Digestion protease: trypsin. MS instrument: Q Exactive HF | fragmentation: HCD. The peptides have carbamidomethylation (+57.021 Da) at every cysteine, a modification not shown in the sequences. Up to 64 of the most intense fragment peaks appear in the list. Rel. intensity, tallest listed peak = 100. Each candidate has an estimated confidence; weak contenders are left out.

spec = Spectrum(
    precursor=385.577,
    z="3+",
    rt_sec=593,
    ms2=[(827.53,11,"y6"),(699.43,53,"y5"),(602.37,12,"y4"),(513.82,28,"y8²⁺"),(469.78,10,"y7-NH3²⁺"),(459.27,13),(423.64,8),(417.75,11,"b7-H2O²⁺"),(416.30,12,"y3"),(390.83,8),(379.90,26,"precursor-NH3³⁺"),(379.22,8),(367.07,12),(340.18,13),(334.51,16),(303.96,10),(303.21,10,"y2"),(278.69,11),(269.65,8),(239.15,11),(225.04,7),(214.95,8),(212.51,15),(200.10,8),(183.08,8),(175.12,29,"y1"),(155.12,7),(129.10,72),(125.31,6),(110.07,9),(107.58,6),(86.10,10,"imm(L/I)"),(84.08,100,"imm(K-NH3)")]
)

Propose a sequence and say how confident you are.
KAQKPWLKR
Probability: 99%

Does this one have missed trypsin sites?
2, on the C-terminal side of K1 and K8.